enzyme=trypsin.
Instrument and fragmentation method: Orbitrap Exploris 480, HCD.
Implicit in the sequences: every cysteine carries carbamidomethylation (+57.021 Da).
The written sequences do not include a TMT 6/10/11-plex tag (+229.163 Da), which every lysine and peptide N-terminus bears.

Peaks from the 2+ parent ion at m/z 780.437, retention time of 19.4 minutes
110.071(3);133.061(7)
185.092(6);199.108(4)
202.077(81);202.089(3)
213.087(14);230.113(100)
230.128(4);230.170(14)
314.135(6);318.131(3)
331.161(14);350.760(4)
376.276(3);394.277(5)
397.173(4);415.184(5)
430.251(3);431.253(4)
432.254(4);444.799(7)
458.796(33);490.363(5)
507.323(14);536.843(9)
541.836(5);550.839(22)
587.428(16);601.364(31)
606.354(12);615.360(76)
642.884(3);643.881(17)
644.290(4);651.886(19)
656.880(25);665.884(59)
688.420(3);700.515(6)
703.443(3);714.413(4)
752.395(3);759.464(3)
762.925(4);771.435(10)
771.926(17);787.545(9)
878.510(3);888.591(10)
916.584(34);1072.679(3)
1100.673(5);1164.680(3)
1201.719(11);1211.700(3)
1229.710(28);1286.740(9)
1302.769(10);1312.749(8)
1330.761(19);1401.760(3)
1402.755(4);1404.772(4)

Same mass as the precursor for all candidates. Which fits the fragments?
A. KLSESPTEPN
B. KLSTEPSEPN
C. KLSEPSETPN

Option C. The b and y ions that match come to 14 for A, 11 for B and 16 for C.

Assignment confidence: 99%
Fragment annotation:
ion	m/z
y1	133.061
int. PS	185.092
int. TP	199.108
y2-NH3	213.087
y2	230.113
tag ion	230.170
y3-NH3	314.135
int. SET	318.131
y3	331.161
int. PSET	415.184
b5++	507.323
b6-H2O++	541.836
b6++	550.839
b1	587.428
b7-H2O++	606.354
b7++	615.360
y6	644.290
b8-H2O++	656.880
b8++	665.884
b2	700.515
b9++	714.413
parent-H2O++	771.435
parent-NH3++	771.926
b3	787.545
a4	888.591
b4	916.584
a6	1072.679
b6	1100.673
a7	1201.719
b7-H2O	1211.700
b7	1229.710
a8	1302.769
b8-H2O	1312.749
b8	1330.761